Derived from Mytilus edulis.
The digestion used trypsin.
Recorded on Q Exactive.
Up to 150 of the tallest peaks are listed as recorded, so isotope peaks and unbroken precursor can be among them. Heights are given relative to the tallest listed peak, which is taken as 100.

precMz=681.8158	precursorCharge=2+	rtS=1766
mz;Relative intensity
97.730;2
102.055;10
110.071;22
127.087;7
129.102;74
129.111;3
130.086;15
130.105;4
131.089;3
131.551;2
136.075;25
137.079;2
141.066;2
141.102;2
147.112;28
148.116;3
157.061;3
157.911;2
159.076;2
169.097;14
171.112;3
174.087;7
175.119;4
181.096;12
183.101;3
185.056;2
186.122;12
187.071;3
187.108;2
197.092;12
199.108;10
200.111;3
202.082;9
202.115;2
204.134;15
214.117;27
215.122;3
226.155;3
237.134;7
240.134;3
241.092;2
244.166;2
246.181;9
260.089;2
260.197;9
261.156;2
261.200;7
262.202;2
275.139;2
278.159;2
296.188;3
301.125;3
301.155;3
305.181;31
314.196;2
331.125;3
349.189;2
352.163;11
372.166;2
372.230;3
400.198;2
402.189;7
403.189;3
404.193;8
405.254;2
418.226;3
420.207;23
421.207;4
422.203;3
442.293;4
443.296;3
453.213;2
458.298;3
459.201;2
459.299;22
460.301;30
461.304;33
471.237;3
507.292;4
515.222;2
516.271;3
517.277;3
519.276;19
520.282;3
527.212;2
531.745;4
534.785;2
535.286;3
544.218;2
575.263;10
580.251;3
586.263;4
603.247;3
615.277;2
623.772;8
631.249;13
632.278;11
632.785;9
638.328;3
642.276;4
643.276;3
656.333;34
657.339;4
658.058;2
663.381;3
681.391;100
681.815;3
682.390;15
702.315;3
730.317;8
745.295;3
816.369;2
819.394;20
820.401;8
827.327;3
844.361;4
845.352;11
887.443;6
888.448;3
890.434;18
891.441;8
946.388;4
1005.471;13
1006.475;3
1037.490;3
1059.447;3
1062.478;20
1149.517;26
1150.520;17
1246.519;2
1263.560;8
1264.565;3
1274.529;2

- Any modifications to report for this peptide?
  Nope.

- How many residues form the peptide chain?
  Its length is 13 residues.

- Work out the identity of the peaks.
  147.11 y1 +K, 204.13 y2 +G, 305.18 y3 +T, 420.21 y4 +D, 519.28 y5 +V, 656.33 y6 +H, 819.39 y7 +Y, 890.43 y8 +A, 1005.47 y9 +D, 1062.48 y10 +G, 531.75 y10(2+), 1149.52 y11 +S, 575.26 y11(2+), 1263.56 y12 +N, 632.28 y12(2+), 214.12 b2 +VN, 301.16 b3 +S, 844.36 b8, 580.25 b11(2+) +VDT, 129.10 y1-H2O, 130.09 y1-NH3, 187.11 y2-NH3, 638.33 y6-H2O, 1246.52 y12-NH3, 623.77 y12-NH3(2+), 197.09 b2-NH3, 527.21 b6-NH3, 827.33 b8-NH3, 186.12 a2, 681.82 parent(2+), 141.07 int(TG-H2O), 159.08 int(TG), 174.09 int(NS-CO), 187.07 int(DA), 202.08 int(NS), 237.13 int(HV), 260.09 int(SGD), 331.13 int(SGDA), 352.16 int(HVD), 372.17 int(AYH), 400.20 int(YHV), 471.24 int(AYHV), 515.22 int(YHVD), 110.07 imm H, 136.08 imm Y, 130.11 y1-H2O M+1, 131.09 y1-NH3 M+1, 137.08 imm Y M+1, 148.12 y1 M+1, 215.12 b2 M+1, 421.21 y4 M+1, 520.28 y5 M+1, 632.79 y12(2+) M+1, 657.34 y6 M+1, 820.40 y7 M+1, 891.44 y8 M+1, 1006.48 y9 M+1, 1150.52 y11 M+1, 1264.57 y12 M+1

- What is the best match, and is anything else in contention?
  1) VNSGDAYHVDTGK [firm]

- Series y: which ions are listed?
  y1, y2, y3, y4, y5, y6, y7, y8, y9, y10, y11 and y12.

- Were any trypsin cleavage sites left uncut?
  Count: 0.